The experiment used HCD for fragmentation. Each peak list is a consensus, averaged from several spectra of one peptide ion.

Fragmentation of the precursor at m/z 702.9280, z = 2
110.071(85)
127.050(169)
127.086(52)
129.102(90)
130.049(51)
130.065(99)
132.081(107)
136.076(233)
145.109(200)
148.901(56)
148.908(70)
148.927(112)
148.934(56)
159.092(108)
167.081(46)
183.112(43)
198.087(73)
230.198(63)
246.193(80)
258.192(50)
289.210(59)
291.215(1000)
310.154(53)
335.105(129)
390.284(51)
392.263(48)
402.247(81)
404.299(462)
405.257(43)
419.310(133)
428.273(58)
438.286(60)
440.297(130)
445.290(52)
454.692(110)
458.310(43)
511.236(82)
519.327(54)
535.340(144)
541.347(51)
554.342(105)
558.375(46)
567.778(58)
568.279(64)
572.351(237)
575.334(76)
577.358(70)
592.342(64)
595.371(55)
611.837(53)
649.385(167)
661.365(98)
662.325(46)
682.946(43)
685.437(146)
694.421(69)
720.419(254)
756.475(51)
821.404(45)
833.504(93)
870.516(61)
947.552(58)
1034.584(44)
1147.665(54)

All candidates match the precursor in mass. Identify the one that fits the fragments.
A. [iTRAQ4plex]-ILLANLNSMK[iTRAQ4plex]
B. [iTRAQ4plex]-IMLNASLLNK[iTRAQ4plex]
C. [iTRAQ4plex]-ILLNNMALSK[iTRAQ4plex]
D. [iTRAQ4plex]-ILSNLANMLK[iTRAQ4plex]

D. In terms of matched b and y ions, the counts are 4 for A, 4 for B, 4 for C and 15 for D.

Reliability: near certain, 99%
Annotated peaks: 145.11 tag ion; 230.20 a1; 258.19 b1; 291.22 y1; 404.30 y2; 440.30 b3-H2O; 458.31 b3; 535.34 y3; 554.34 b4-H2O; 572.35 b4; 649.39 y4; 685.44 b5; 694.42 prec-NH3++; 720.42 y5; 756.48 b6; 833.50 y6; 870.52 b7; 947.55 y7; 1034.58 y8; 1147.67 y9